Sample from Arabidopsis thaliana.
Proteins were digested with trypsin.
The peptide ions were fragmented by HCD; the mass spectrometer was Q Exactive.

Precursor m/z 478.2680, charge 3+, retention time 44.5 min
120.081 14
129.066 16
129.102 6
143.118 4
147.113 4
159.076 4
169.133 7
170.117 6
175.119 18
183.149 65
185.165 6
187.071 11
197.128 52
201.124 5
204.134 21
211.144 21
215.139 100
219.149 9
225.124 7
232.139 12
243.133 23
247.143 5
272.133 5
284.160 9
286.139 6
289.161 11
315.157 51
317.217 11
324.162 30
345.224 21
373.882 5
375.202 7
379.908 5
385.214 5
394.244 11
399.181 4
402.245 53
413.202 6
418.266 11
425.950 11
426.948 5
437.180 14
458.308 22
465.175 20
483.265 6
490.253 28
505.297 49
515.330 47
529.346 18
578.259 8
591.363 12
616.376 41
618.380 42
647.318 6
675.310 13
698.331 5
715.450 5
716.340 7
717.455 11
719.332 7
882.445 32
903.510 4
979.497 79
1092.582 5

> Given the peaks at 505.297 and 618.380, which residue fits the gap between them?
Gap 113.083: leucine or isoleucine (L/I), residue mass 113.084.

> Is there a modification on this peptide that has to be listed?
The answer is no.

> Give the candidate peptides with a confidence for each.
IESTVGEVLSTIGK
Estimated probability: 99%
Close rivals: none

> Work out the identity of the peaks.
{"y1-H2O": 129.102, "y1": 147.113, "y4-NH3++": 201.124, "y2": 204.134, "a2": 215.139, "b2-H2O": 225.124, "b2": 243.133, "internal-VGE": 286.139, "y3": 317.217, "b4-H2O": 413.202, "y4": 418.266, "y5": 505.297, "y6": 618.380, "b7-H2O": 698.331, "b7": 716.340, "y7": 717.455, "y9": 903.510}
Looks chimeric with: FVQAGSEVSALLGR, 3+, precursor 478.60. Ions: y1 175.119, y2 232.139, b2 247.143, y3 345.224, b3 375.202, y4 458.308, y5 529.346, y6 616.376, b7 719.332